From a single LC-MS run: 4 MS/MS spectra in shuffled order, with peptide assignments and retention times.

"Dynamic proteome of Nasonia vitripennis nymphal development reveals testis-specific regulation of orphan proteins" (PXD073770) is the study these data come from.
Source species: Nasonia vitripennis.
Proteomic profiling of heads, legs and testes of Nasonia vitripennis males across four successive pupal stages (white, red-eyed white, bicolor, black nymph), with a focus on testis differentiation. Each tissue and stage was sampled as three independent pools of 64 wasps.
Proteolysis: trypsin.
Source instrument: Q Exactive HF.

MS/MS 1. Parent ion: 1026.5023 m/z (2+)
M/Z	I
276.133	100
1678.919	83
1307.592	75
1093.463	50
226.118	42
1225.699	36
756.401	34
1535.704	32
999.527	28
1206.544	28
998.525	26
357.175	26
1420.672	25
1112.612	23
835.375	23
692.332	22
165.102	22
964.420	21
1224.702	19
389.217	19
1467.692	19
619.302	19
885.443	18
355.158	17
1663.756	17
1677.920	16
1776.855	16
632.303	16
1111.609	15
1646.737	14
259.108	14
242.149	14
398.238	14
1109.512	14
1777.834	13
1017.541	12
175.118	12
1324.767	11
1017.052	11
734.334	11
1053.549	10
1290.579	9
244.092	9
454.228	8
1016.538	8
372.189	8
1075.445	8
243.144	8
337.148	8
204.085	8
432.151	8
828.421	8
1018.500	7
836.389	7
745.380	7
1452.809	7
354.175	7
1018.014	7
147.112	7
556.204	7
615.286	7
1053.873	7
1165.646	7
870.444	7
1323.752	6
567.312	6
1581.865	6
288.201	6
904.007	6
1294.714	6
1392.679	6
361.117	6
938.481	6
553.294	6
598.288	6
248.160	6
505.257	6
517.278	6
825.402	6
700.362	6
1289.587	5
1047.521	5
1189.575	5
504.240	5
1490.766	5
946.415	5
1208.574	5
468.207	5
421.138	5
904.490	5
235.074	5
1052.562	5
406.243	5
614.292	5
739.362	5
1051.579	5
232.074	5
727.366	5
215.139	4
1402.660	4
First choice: FQIQDITIEETDNQETK
Confidence: strong, 90%
Peak labels: 147.11 is y1 | 248.16 is y2 | 505.26 is y4 | 619.30 is y5 | 734.33 is y6 | 835.38 is y7 | 964.42 is y8 | 1093.46 is y9 | 1206.54 is y10 | 1307.59 is y11 | 1420.67 is y12 | 1535.70 is y13 | 1663.76 is y14 | 1776.86 is y15 | 276.13 is b2 | 389.22 is b3 | 517.28 is b4 | 632.30 is b5 | 745.38 is b6 | 946.42 is y8-H2O | 1075.45 is y9-H2O | 1289.59 is y11-H2O | 1402.66 is y12-H2O | 1646.74 is y14-NH3 | 259.11 is b2-NH3 | 372.19 is b3-NH3 | 614.29 is b5-H2O | 828.42 is b7-H2O | 215.14 is internal IT | 242.15 is internal QI | 244.09 is internal QD | 357.18 is internal IQD
Eluted at 69.4 min

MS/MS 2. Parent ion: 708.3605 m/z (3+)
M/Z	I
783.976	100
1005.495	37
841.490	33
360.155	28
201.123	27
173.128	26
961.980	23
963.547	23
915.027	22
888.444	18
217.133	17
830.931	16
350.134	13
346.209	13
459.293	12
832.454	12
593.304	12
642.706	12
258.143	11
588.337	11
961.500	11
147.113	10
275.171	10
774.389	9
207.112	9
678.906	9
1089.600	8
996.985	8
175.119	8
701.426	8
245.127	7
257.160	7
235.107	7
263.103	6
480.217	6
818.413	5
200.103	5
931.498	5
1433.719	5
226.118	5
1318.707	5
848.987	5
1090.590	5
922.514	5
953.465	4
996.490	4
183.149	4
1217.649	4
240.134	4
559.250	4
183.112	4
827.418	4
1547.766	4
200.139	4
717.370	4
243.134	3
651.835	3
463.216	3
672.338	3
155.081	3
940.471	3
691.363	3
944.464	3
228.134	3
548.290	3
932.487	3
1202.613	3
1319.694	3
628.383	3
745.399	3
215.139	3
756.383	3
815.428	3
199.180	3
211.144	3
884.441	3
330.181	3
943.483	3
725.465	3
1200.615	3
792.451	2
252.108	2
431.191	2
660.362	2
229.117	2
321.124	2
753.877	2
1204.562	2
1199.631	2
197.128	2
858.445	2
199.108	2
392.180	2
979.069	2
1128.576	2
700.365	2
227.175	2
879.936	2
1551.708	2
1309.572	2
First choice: ISFDLNDTQKEMLELAQK
Confidence: very strong, 99%
Peak labels: 147.11 is y1 | 275.17 is y2 | 346.21 is y3 | 459.29 is y4 | 588.34 is y5 | 701.43 is y6 | 832.45 is y7 | 961.50 is y8 | 1089.60 is y9 | 1217.65 is y10 | 1318.71 is y11 | 1433.72 is y12 | 717.37 is y12(2+) | 1547.77 is y13 | 774.39 is y13(2+) | 830.93 is y14(2+) | 888.44 is y15(2+) | 961.98 is y16(2+) | 1005.50 is y17(2+) | 201.12 is b2 | 463.22 is b4 | 257.16 is y2-H2O | 258.14 is y2-NH3 | 815.43 is y7-NH3 | 943.48 is y8-H2O | 944.46 is y8-NH3 | 1199.63 is y10-H2O | 1200.62 is y10-NH3 | 879.94 is y15-NH3(2+) | 953.47 is y16-NH3(2+) | 996.49 is y17-H2O(2+) | 996.99 is y17-NH3(2+) | 183.11 is b2-H2O | 330.18 is b3-H2O | 672.34 is b6-H2O | 173.13 is a2 | 200.10 is internal AQ | 200.14 is internal LN-CO | 207.11 is internal SF-CO | 215.14 is internal LE-CO | 228.13 is internal LN | 229.12 is internal DL | 235.11 is internal SF | 243.13 is internal LE | 263.10 is internal FD | 350.13 is internal SFD
Eluted at 80.8 min

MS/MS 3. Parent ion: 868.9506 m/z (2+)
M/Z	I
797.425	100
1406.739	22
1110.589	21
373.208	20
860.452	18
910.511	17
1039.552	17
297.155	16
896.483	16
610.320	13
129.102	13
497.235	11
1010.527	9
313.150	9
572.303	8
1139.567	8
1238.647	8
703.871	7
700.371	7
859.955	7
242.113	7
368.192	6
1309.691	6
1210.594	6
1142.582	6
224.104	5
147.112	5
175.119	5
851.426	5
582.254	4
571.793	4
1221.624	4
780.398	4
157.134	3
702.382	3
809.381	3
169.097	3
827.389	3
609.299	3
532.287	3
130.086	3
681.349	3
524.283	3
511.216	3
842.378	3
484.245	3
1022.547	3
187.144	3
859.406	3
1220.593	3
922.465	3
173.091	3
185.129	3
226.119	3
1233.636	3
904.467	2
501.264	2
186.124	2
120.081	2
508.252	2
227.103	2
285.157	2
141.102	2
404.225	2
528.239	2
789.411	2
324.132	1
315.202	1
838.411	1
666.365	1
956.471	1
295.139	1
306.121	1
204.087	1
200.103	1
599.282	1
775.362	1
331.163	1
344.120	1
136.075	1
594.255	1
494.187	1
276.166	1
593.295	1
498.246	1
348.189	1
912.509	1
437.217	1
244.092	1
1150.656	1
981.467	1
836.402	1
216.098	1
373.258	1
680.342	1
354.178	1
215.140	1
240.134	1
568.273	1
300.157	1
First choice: ATSAPAQAELPPAQQTR
Confidence: very strong, 99%
Peak labels: 175.12 is y1 | 276.17 is y2 | 404.23 is y3 | 532.29 is y4 | 700.37 is y6 | 797.43 is y7 | 910.51 is y8 | 1039.55 is y9 | 1110.59 is y10 | 1238.65 is y11 | 1309.69 is y12 | 1406.74 is y13 | 703.87 is y13(2+) | 173.09 is b2 | 331.16 is b4 | 827.39 is b9 | 780.40 is y7-NH3 | 1221.62 is y11-NH3 | 242.11 is b3-H2O | 313.15 is b4-H2O | 609.30 is b7-H2O | 680.34 is b8-H2O | 809.38 is b9-H2O | 922.47 is b10-H2O | 141.10 is internal AP-CO | 169.10 is internal AP | 200.10 is internal AQ | 240.13 is internal APA | 297.16 is internal PAQ | 368.19 is internal APAQ | 497.24 is internal PAQAE | 610.32 is internal PAQAEL
Eluted at 33.4 min

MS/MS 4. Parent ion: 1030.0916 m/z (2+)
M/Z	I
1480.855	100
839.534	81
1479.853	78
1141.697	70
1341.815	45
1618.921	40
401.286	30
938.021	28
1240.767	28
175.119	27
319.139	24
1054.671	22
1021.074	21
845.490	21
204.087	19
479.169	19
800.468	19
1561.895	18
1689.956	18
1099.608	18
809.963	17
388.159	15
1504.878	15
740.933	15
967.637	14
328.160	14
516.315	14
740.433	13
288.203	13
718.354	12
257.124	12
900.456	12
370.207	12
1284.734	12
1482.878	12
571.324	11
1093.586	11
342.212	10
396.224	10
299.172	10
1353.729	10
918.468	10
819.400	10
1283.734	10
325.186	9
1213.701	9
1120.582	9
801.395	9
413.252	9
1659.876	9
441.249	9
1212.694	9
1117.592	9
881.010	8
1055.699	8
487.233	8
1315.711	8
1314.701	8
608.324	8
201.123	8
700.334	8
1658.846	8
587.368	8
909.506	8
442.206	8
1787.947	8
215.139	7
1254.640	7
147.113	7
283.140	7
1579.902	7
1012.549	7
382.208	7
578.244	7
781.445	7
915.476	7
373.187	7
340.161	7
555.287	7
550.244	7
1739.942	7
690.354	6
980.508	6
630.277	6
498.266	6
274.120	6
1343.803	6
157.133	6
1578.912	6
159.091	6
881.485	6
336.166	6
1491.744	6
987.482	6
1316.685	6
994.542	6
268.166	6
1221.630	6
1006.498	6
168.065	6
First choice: ALGGAAGGYTVSSKPLIDLLR
Confidence: strong, 90%
Peak labels: 175.12 is y1 | 288.20 is y2 | 401.29 is y3 | 516.32 is y4 | 839.53 is y7 | 967.64 is y8 | 1054.67 is y9 | 1141.70 is y10 | 1240.77 is y11 | 1341.82 is y12 | 1504.88 is y13 | 1561.90 is y14 | 781.45 is y14(2+) | 1618.92 is y15 | 809.96 is y15(2+) | 1689.96 is y16 | 845.49 is y16(2+) | 881.01 is y17(2+) | 909.51 is y18(2+) | 938.02 is y19(2+) | 299.17 is b4 | 370.21 is b5 | 441.25 is b6 | 498.27 is b7 | 555.29 is b8 | 718.35 is b9 | 819.40 is b10 | 918.47 is b11 | 700.33 is b9-H2O | 801.40 is b10-H2O | 900.46 is b11-H2O | 987.48 is b12-H2O | 157.13 is a2 | 342.21 is a5 | 413.25 is a6 | 690.35 is a9 | 1021.07 is parent-H2O(2+) | 201.12 is internal TV | 257.12 is internal GGAA
Eluted at 78.3 min